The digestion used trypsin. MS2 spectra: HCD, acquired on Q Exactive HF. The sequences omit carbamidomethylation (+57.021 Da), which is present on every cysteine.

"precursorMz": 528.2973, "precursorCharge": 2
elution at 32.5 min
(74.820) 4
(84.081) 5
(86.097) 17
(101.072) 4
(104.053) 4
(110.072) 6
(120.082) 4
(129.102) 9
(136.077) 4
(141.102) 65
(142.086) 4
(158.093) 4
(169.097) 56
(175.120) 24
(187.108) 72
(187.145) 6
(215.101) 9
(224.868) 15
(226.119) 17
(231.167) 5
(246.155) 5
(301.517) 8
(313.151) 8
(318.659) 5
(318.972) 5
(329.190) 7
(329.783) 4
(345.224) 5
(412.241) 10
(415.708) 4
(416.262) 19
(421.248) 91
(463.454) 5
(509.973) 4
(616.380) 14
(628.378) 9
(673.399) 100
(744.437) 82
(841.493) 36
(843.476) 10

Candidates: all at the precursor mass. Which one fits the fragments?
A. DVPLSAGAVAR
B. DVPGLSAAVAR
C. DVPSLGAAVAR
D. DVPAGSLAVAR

Candidate D. Totals of matched b and y ions: 8 for A, 8 for B, 8 for C and 10 for D.

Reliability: 99%
Fragment matches: {"y1": 175.12, "y2": 246.16, "y3": 345.22, "y4": 416.26, "y6": 616.38, "y7": 673.40, "y8": 744.44, "y9": 841.49, "y9++": 421.25, "b2": 215.10, "y1-NH3": 158.09, "y9-H2O++": 412.24, "a2": 187.11, "internal PA-CO": 141.10, "internal PA": 169.10, "internal PAG": 226.12, "internal PAGS": 313.15, "imm. L/I": 86.10}